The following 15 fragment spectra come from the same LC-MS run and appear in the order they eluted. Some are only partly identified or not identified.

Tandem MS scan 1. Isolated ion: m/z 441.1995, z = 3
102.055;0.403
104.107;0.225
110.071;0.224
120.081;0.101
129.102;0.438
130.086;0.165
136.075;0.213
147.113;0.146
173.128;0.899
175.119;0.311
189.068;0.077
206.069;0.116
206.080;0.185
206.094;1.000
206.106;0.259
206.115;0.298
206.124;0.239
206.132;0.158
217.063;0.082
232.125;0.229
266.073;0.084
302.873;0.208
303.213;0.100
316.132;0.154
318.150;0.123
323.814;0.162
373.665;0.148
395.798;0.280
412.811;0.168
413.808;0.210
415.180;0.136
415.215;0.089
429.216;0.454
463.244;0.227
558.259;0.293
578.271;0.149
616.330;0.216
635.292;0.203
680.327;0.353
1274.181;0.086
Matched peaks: 175.119 = y1 +R; 303.213 = y2 +K; 463.244 = y3 +C(cam); 232.125 = y3(2+); 578.271 = y4 +D; 635.292 = y5 +G; 318.150 = y5(2+); 373.665 = y6(2+) +E(-h2o); 217.063 = b2-H2O; 316.132 = b3-H2O; 429.216 = b4-H2O; 558.259 = b5-H2O; 680.327 = b7-CH4SO; 102.055 = E immonium
Potential peptides:
1. M(ox)SVIEE(-h2o)GDC(cam)KR (moderate, 70%)
2. M(ox)S(-h2o)VIEEGDC(cam)KR (very low, 15%)
3. M(ox)SVIE(-h2o)EGDC(cam)KR (very low, 5%)
Observed mass: 1320.577 Da

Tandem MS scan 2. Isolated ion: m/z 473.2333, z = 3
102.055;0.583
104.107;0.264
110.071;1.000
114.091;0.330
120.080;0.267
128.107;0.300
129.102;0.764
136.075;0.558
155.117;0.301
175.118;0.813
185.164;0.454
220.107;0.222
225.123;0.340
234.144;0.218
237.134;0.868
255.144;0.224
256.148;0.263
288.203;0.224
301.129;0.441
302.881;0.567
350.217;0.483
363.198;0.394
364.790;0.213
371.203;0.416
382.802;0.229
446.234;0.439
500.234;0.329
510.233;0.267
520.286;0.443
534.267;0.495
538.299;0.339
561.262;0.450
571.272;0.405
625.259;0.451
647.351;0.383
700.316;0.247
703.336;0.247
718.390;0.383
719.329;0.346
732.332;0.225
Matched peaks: 175.118 = y1 +R; 363.198 = y3 +ST; 510.233 = y4 +M(ox); 625.259 = y5 +D; 237.134 = b2 +VH; 350.217 = b3 +L; 538.299 = b5 +ST; 446.234 = y4-CH4SO; 561.262 = y5-CH4SO; 719.329 = y7-CH4SO; 520.286 = b5-H2O; 110.071 = H immonium
Potential peptides:
1. VHLSTPSADM(ox)STR (high, 90%)
Modifications: oxidation on M10; Theoretical neutral mass: 1416.6667 Da; Cleavages seen: 7 of 12; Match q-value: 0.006; Observed mass: 1416.678 Da

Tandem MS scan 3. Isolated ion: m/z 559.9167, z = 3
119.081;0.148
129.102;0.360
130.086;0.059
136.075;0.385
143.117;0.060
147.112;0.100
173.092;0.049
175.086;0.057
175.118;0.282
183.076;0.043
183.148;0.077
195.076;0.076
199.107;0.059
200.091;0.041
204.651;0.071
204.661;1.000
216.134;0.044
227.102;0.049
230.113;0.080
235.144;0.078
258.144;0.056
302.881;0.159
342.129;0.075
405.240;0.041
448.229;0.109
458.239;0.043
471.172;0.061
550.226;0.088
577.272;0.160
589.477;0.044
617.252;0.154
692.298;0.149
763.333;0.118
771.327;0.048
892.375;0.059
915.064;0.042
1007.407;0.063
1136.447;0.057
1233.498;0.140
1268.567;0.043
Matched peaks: 175.118 = y1 +R; 448.229 = y3 +W(ox)A; 577.272 = y4 +E; 692.298 = y5 +D; 763.333 = y6 +A; 892.375 = y7 +E; 1007.407 = y8 +D; 1136.447 = y9 +E; 1233.498 = y10 +P; 617.252 = y10(2+); 230.113 = b2 +TQ; 342.129 = internal PED; 471.172 = internal PEDE
Potential peptides:
1. TQSKPEDEADEW(ox)AR (moderate, 75%)
Observed mass: 1676.728 Da

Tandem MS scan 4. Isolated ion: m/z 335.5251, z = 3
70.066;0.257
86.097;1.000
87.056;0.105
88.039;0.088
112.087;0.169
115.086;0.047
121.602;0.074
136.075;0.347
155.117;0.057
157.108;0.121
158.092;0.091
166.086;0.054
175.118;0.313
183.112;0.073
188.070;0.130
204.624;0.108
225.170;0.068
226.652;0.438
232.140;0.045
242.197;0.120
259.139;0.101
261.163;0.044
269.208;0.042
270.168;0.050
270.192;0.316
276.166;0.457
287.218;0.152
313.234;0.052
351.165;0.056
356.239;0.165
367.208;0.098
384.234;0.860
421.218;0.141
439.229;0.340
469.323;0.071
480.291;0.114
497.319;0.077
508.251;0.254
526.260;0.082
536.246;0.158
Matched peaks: 175.118 = y1 +R; 276.166 = y2 +T; 439.229 = y3 +Y; 508.251 = y4 +S(-h2o); 270.192 = b2 +RL; 384.234 = b3 +N; 497.319 = b4 +I; 157.108 = y1-H2O; 158.092 = y1-NH3; 259.139 = y2-NH3; 421.218 = y3-H2O; 367.208 = b3-NH3; 480.291 = b4-NH3; 242.197 = a2; 356.239 = a3; 469.323 = a4; 155.117 = internal IS(-h2o)-CO; 183.112 = internal IS(-h2o); 86.097 = L/I immonium; 87.056 = N immonium; 112.087 = R-NH3 immonium; 136.075 = Y immonium
Potential peptides:
1. RLNIS(-h2o)YTR (high, 90%)
Modifications: dehydration on S5; Theoretical neutral mass: 1003.5563 Da; Cleavages seen: 6 of 7; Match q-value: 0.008; Observed mass: 1003.553 Da

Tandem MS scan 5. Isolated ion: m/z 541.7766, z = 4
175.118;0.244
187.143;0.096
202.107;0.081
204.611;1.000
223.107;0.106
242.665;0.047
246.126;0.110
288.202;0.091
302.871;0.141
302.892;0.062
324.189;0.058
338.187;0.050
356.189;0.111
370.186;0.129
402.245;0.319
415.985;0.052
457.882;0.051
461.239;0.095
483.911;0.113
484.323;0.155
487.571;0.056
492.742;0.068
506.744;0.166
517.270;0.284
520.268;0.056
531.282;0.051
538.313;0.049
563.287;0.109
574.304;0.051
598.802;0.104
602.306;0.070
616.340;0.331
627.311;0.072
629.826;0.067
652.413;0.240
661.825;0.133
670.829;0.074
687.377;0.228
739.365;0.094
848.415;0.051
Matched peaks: 175.118 = y1 +R; 402.245 = y4 +GVA; 517.270 = y5 +N(deam); 616.340 = y6 +V; 687.377 = y7 +A; 520.268 = y11(2+); 602.306 = b5; 739.365 = b6 +H; 370.186 = b6(2+); 506.744 = b8(2+) +LC(cam); 563.287 = b9(2+) +I; 598.802 = b10(2+) +A; 627.311 = b11(2+) +G; 670.829 = b12(2+) +S; 661.825 = b12-H2O(2+)
Potential peptides:
1. RINM(ox)AHLC(cam)IAGSHAVN(deam)GVAR (very high, 99%)
Modifications: oxidation on M4, carbamidomethylation on C8 and deamidation on N16; Theoretical neutral mass: 2163.0790 Da; Cleavages seen: 12 of 19; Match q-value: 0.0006; Observed mass: 2163.077 Da

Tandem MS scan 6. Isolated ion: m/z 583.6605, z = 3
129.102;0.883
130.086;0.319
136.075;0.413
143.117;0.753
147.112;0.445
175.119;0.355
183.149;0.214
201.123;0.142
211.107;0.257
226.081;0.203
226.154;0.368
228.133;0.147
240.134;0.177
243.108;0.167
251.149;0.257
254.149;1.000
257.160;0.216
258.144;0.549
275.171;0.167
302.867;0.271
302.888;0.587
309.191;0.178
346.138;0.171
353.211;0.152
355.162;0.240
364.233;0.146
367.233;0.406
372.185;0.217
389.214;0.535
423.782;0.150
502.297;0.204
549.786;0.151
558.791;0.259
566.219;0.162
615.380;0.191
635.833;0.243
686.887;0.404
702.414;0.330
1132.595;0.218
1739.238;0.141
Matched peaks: 147.112 = y1 +K; 275.171 = y2 +Q; 389.214 = y3 +N; 502.297 = y4 +I; 615.380 = y5 +L; 702.414 = y6 +S; 1132.595 = y10; 254.149 = b2 +(+26)-VQ; 367.233 = b3 +L; 309.191 = b5(2+) +LH; 129.102 = y1-H2O; 130.086 = y1-NH3; 257.160 = y2-H2O; 258.144 = y2-NH3; 372.185 = y3-NH3; 558.791 = b10-H2O(2+); 226.154 = a2; 201.123 = internal SL; 228.133 = internal IN; 243.108 = internal QN; 251.149 = internal LH; 364.233 = internal LLH
Potential peptides:
1. (+26)-VQLLHSQNTSLINQK (high, 90%)
Modifications: an acetaldehyde adduct on the N-terminus; Theoretical neutral mass: 1747.9581 Da; Cleavages seen: 9 of 14; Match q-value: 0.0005; Observed mass: 1747.960 Da

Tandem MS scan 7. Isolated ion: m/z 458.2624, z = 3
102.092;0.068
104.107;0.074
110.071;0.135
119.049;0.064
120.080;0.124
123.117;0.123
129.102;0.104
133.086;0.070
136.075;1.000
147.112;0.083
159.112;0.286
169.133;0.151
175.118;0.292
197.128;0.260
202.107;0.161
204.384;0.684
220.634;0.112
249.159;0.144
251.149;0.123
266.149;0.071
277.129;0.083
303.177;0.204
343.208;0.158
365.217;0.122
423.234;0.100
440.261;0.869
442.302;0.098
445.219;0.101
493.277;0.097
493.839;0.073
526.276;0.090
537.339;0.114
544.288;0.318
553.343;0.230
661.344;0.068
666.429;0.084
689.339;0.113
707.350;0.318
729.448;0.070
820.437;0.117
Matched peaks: 175.118 = y1 +R; 343.208 = y3 +PA; 440.261 = y4 +P; 220.634 = y4(2+); 553.343 = y5 +L; 666.429 = y6 +L; 277.129 = b2 +(ac)-HP; 445.219 = b4 +PA; 544.288 = b5 +V; 707.350 = b6 +Y; 820.437 = b7 +L; 423.234 = y4-NH3; 526.276 = b5-H2O; 689.339 = b6-H2O; 266.149 = internal PPA; 365.217 = internal PPAV; 110.071 = H immonium; 136.075 = Y immonium
Potential peptides:
1. (ac)-HPPAVYLLPPAR (moderate, 65%)
Observed mass: 1371.765 Da

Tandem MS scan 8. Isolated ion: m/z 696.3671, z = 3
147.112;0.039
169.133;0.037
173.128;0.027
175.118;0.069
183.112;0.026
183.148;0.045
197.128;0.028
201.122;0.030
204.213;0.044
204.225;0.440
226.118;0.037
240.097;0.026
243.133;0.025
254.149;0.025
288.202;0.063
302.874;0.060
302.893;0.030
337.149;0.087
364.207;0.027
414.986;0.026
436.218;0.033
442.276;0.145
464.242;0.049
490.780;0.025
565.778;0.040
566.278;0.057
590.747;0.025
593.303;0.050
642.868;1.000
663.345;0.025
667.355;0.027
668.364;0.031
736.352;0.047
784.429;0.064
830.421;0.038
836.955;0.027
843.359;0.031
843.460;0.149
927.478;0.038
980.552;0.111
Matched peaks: 175.118 = y1 +R; 442.276 = y4 +GLP; 364.207 = y7(2+) +PST; 784.429 = y8 +G; 980.552 = y10 +PV; 490.780 = y10(2+); 240.097 = b2-H2O; 337.149 = b3-H2O
Potential peptides:
1. EQPPPEVTDIPVGPSTGLPR with an M+1 precursor (high, 90%)
Modifications: none; Theoretical neutral mass: 2085.0742 Da; Cleavages seen: 5 of 19; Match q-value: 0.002; Observed mass: 2086.079 Da (M+1 peak)

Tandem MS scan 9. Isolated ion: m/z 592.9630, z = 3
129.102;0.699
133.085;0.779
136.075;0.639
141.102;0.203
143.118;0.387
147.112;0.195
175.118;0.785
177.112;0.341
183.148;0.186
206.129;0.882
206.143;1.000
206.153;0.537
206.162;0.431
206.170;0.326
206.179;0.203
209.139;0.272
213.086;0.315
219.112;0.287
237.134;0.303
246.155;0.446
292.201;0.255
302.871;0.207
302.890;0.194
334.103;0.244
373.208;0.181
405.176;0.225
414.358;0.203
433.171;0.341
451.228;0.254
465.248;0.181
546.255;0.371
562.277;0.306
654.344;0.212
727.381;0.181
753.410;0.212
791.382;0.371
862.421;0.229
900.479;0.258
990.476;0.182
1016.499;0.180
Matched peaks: 175.118 = y1 +R; 562.277 = y4 +C(cam)LN; 791.382 = y6 +TQ; 862.421 = y7 +A; 990.476 = y8 +Q; 334.103 = b2 +W(diox)D; 433.171 = b3 +V; 546.255 = b4 +L; 405.176 = a3
Potential peptides:
1. W(diox)DVLIQQATQC(cam)LNR (high, 90%)
Modifications: dioxidation on W1 and carbamidomethylation on C11; Theoretical neutral mass: 1775.8625 Da; Cleavages seen: 8 of 13; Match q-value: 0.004; Observed mass: 1775.867 Da

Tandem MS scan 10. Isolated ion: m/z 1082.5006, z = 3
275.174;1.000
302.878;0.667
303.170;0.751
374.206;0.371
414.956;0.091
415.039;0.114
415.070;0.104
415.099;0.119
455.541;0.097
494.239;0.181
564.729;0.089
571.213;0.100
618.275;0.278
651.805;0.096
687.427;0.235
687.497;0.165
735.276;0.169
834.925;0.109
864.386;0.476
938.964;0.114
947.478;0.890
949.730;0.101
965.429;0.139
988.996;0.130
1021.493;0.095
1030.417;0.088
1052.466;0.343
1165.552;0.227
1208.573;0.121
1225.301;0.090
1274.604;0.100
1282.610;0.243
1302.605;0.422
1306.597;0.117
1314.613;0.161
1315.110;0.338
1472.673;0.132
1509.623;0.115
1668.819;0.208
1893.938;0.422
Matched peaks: 494.239 = y4; 864.386 = y8; 965.429 = y9 +T; 1052.466 = y10 +S; 1165.552 = y11 +L; 1302.605 = y12 +H; 651.805 = y12(2+); 1668.819 = y16; 834.925 = y16(2+); 1893.938 = y19 +PGA; 947.478 = y19(2+); 1208.573 = y23(2+); 1314.613 = y25(2+) +PD; 303.170 = b2 +(+26)-IY; 374.206 = b3 +A; 618.275 = b5 +ED; 938.964 = y19-NH3(2+); 1282.610 = y25-CH4SO(2+); 1274.604 = b24-H2O(2+); 275.174 = a2; 735.276 = internal PDNNFM(ox); 1315.110 = y25(2+)+i
Potential peptides:
1. (+26)-IYAEDPDNNFM(ox)PGAGPLVHLSTPSADMSTR (low, 40%)
Observed mass: 3244.480 Da

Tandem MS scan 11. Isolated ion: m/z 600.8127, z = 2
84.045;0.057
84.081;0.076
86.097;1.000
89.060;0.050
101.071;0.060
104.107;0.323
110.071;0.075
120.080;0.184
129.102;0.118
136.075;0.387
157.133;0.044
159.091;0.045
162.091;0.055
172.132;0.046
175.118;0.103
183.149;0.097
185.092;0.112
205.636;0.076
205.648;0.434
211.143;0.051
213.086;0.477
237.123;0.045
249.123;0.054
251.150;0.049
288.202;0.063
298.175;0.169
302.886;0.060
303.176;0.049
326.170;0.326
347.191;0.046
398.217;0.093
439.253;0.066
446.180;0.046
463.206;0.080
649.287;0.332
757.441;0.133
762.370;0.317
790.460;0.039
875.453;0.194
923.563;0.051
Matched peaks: 175.118 = y1 +R; 303.176 = y2 +Q; 463.206 = y3 +C(cam); 649.287 = y4 +W; 762.370 = y5 +L; 875.453 = y6 +L; 213.086 = b2 +(+26)-EG; 326.170 = b3 +L; 439.253 = b4 +L; 446.180 = y3-NH3; 185.092 = a2; 298.175 = a3; 84.045 = E-H2O immonium; 86.097 = L/I immonium; 101.071 = Q immonium; 159.091 = W immonium
Potential peptides:
1. (+26)-EGLLLWC(cam)QR (high, 90%)
Modifications: an acetaldehyde adduct on the N-terminus and carbamidomethylation on C7; Theoretical neutral mass: 1199.6121 Da; Cleavages seen: 7 of 8; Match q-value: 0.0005; Observed mass: 1199.611 Da

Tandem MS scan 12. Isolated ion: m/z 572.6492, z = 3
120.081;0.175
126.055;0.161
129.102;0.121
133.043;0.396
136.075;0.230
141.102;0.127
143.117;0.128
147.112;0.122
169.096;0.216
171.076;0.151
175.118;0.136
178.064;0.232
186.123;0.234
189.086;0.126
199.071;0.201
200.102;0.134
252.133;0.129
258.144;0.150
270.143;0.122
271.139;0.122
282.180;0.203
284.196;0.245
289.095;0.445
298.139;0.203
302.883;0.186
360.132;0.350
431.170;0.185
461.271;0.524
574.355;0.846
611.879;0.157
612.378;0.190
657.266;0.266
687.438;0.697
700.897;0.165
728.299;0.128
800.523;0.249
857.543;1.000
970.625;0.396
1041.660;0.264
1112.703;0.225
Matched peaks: 147.112 = y1 +K; 461.271 = y3 +K(cam)E; 574.355 = y4 +L; 687.438 = y5 +I; 800.523 = y6 +L; 857.543 = y7 +G; 970.625 = y8 +L; 1041.660 = y9 +A; 1112.703 = y10 +A; 700.897 = y12(2+) +C(cam)Q; 129.102 = y1-H2O; 258.144 = y2-H2O; 611.879 = y11-H2O(2+); 199.071 = b2-H2O; 298.139 = b3-H2O; 657.266 = b6-H2O; 728.299 = b7-H2O; 189.086 = a2; 200.102 = internal QA; 271.139 = internal QAA; 284.196 = internal LGL; 289.095 = internal C(cam)Q; 360.132 = internal C(cam)QA; 431.170 = internal C(cam)QAA; 133.043 = C(cam) immonium; 612.378 = y11-H2O(2+)+i
Potential peptides:
1. ESVC(cam)QAALGLILK(cam)EK (moderate, 75%)
Observed mass: 1714.926 Da

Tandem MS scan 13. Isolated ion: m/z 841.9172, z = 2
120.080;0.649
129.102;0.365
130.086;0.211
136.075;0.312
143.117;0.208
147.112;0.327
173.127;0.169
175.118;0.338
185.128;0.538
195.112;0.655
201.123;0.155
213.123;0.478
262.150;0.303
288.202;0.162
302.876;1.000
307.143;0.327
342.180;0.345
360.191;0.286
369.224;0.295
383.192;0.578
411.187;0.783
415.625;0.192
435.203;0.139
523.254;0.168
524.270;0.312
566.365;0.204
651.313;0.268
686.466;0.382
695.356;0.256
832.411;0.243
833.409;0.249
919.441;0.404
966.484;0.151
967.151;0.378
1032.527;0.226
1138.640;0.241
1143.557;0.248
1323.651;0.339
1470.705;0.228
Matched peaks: 147.112 = y1 +K; 307.143 = y2 +C(cam); 435.203 = y3 +Q; 695.356 = y5 +FL; 832.411 = y6 +H; 919.441 = y7 +S; 1032.527 = y8 +L; 1323.651 = y10 +YQ; 1470.705 = y11 +F; 213.123 = b2 +(+26)-VS; 360.191 = b3 +F; 523.254 = b4 +Y; 651.313 = b5 +Q; 129.102 = y1-H2O; 130.086 = y1-NH3; 1143.557 = y9-NH3; 195.112 = b2-H2O; 342.180 = b3-H2O; 185.128 = a2; 833.409 = precursor-NH3(2+); 173.127 = internal LS-CO; 201.123 = internal LS; 120.080 = F immonium; 136.075 = Y immonium
Potential peptides:
1. (+26)-VSFYQLSHFLQC(cam)K (high, 90%)
Modifications: an acetaldehyde adduct on the N-terminus and carbamidomethylation on C12; Theoretical neutral mass: 1681.8286 Da; Cleavages seen: 10 of 12; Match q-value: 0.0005; Observed mass: 1681.820 Da

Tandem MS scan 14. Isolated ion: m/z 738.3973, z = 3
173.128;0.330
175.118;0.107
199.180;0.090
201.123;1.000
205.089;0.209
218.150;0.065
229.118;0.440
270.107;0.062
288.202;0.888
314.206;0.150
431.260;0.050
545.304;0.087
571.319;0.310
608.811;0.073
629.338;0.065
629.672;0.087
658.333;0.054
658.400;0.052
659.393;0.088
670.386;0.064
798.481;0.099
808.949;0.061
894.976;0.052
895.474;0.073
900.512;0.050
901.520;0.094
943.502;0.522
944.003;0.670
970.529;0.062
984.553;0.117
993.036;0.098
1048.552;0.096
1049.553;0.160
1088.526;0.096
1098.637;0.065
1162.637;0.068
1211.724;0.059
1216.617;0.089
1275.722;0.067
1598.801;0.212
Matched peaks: no ion series assigned
Potential peptides: not identified
Observed mass: 2212.170 Da

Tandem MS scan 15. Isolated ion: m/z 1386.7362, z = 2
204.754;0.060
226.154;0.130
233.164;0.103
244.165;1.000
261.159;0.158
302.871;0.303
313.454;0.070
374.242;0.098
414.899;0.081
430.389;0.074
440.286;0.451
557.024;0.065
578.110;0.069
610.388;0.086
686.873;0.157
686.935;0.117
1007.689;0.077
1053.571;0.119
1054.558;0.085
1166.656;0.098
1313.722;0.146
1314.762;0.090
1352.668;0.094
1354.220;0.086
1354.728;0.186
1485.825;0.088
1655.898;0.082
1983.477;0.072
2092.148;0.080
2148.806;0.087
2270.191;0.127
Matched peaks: 244.165 = y2 +PK; 440.286 = y4 +PV; 610.388 = y6 +GI; 261.159 = b2 +FI; 374.242 = b3 +L; 1053.571 = b9; 1166.656 = b10 +L; 1313.722 = b11 +F; 226.154 = y2-H2O; 233.164 = a2
Potential peptides:
1. FILLDNTVHLFSM(ox)EGSIEVGIPVPK with an M+1 precursor (high, 90%)
Modifications: oxidation on M13; Theoretical neutral mass: 2770.4615 Da; Cleavages seen: 8 of 24; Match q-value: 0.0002; Observed mass: 2771.458 Da (M+1 peak)

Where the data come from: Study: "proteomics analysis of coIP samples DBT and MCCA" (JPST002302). Organism: Mus musculus. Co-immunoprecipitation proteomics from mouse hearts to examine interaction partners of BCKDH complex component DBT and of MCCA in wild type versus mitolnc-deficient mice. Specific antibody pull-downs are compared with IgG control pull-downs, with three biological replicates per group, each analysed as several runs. The sample: treatment: anti-MCCA antibody pull-down. Digestion protease: trypsin. Which instrument and fragmentation? Q Exactive and HCD.